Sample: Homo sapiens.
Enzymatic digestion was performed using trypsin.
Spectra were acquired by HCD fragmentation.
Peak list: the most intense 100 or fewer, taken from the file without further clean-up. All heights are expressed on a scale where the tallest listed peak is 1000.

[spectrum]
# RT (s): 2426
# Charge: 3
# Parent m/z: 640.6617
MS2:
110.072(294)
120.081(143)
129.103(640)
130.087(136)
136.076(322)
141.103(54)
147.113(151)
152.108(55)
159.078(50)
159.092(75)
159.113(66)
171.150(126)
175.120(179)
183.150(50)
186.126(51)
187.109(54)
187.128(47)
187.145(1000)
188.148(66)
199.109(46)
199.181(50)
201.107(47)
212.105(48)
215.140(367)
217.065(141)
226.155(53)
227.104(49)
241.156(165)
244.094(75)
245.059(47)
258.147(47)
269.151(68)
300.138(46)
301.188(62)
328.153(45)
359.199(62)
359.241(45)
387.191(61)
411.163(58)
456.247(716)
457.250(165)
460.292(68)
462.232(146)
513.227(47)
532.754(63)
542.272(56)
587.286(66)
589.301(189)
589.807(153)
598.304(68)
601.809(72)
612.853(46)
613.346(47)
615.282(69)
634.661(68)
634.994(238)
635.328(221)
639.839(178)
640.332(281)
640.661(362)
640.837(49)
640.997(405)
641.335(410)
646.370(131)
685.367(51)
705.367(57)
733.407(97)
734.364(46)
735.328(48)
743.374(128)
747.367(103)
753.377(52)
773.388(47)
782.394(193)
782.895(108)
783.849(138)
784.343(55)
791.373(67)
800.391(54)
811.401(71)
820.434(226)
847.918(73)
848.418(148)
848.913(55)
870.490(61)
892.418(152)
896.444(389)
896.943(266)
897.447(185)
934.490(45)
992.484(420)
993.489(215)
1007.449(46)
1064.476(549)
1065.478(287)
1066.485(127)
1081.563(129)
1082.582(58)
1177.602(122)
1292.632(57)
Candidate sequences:
- KPMASLDGKGDSSWTLAR	secure
Monoisotopic mass: 1918.9571 Da; Mass error: +3.2 ppm; Explained intensity: 44%; Protein match: Leucine-rich repeats and immunoglobulin-like domains protein 1 (LRIG1, Q96JA1); Measured neutral mass: 1918.963 Da; Residues whose order the peaks leave open: A4-L6, G10-D11, L16-A17
Labelled peaks:
* 456.247 = b9-17(2+)
* 992.484 = y9
* 641.335 = prec(3+) 2nd isotope
* 640.997 = prec(3+) isotope
* 896.444 = y17(2+)
* 640.661 = prec(3+)
* 896.943 = y17(2+) isotope
* 634.994 = prec-17(3+)
* 820.434 = y7
* 635.328 = prec-17(3+) isotope
* 993.489 = y9 isotope
* 782.394 = y15(2+)
* 589.301 = y11(2+)
* 897.447 = y17(2+) 2nd isotope
* 175.120 = y1
* 589.807 = y11(2+) isotope
* 848.418 = y16(2+) isotope
* 646.370 = y5
* 743.374 = b7
* 1177.602 = y11
* 782.895 = y15(2+) isotope
* 733.407 = y6
* 159.092 = imm. W
* 847.918 = y16(2+)
* 615.282 = internal PMASLD
* 460.292 = y4
* 634.661 = prec-18(3+)
* 387.191 = internal ASLD
* 1292.632 = y12
* 542.272 = b11-17(2+)
* 848.913 = y16(2+) 2nd isotope
* 800.391 = b8
* 226.155 = b2
* 773.388 = y15-18(2+)
* 300.138 = internal PMA
* 359.241 = y3